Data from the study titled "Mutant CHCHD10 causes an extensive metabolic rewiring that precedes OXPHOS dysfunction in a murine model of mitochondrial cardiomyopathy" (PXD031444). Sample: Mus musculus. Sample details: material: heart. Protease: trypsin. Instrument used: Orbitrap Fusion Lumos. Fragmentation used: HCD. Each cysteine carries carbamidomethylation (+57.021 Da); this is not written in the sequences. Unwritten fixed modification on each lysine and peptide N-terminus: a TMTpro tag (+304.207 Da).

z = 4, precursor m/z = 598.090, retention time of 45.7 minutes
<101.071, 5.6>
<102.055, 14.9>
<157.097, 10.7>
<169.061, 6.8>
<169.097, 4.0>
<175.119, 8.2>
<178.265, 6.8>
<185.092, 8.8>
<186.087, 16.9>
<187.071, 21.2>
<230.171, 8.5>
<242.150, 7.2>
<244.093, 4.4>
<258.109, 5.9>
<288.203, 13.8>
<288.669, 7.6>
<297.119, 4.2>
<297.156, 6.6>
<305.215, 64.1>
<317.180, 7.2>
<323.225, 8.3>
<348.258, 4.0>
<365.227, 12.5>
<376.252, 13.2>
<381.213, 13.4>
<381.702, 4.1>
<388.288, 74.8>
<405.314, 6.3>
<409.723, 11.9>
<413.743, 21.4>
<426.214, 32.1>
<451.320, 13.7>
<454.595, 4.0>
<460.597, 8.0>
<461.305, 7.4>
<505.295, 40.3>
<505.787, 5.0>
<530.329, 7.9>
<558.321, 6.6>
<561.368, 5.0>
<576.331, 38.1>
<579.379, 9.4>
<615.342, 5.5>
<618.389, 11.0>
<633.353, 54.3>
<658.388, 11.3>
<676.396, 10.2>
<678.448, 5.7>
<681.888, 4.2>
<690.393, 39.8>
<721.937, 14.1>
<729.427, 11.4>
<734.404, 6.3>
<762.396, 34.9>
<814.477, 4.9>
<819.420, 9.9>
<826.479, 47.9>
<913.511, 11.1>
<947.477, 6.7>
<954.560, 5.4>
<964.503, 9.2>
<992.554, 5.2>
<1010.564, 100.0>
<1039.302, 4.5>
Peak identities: y1 = 175.119 | y2 = 288.203 | y4 = 530.329 | y5 = 658.388 | y6 = 729.427 | y7 = 826.479 | y7^2 = 413.743 | y8 = 913.511 | y9 = 1010.564 | y9^2 = 505.787 | y10^2 = 721.937 | y12^2 = 814.477 | b1 = 376.252 | b2 = 505.295 | b3 = 576.331 | b4 = 633.353 | b5 = 762.396 | b6 = 819.420 | b7 = 947.477 | b8^2 = 690.393 | y9-H2O = 992.554 | b3-H2O = 558.321 | b4-H2O = 615.342 | a1 = 348.258 | a5 = 734.404 | int PS-CO = 157.097 | int GE-H2O = 169.061 | int PA = 169.097 | int PS = 185.092 | int GQ = 186.087 | int GE = 187.071 | int QL = 242.150 | int GEG = 244.093 | int EAG = 258.109 | int PAQ = 297.156 | int QK = 561.368 | int GQK = 618.389 | imm. Q = 101.071 | imm. E = 102.055 | intact tag = 305.215
Possible identities:
1. AEAGEGQKPSPAQLELR [firm]
Modifications: only the fixed ones; Theoretical neutral mass: 2388.3258 Da; Matched intensity: 72%; Cleavages seen: 15 of 16; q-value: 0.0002; Protein match: Pyridoxal kinase (Pdxk, Q8K183); Residues: 276-292; Precursor neutral mass: 2388.331 Da; Order not fixed by the main ion series: L14-E15